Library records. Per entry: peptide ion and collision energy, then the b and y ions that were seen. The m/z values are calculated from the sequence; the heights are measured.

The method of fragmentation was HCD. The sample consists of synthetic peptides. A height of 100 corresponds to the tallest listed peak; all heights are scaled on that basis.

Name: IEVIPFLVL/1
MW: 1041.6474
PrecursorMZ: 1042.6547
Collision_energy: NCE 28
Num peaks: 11
231.170 2 y2
243.134 24 b2
342.202 68 b3
344.254 6 y3
455.286 13 b4
552.339 2 b5
588.376 100 y5
699.408 52 b6
701.460 15 y6
812.492 19 b7
911.560 14 b8

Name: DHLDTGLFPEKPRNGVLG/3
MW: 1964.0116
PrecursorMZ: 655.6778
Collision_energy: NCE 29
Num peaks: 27
189.123 20 y2
253.093 100 b2
366.177 30 b3
376.682 2 b7(2+)
420.756 10 y8(2+)
481.204 12 b4
485.277 3 y9(2+)
533.804 92 y10(2+)
582.252 4 b5
607.338 29 y11(2+)
615.357 3 y6
639.273 36 b6
663.880 2 y12(2+)
692.391 9 y13(2+)
712.410 75 y7
742.915 23 y14(2+)
752.357 75 b7
800.428 48 y15(2+)
839.421 4 b15(2+)
840.505 20 y8
856.970 80 y16(2+)
888.955 21 b16(2+)
899.426 37 b8
969.548 13 y9
1066.600 76 y10
1125.521 4 b10
1213.669 8 y11

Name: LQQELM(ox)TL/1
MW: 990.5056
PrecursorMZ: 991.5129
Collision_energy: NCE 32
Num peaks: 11
233.150 8 y2
242.150 87 b2
370.208 65 b3
380.185 25 y3
493.269 15 y4
499.251 100 b4
612.335 39 b5
750.370 12 y6
759.371 14 b6
860.418 12 b7
878.429 6 y7

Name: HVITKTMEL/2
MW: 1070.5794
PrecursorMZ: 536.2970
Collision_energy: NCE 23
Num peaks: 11
132.102 3 y1
237.135 70 b2
261.145 4 y2
350.219 9 b3
406.228 5 b7(2+)
470.750 37 b8(2+)
621.328 5 y5
722.375 15 y6
811.449 5 b7
835.459 100 y7
934.528 27 y8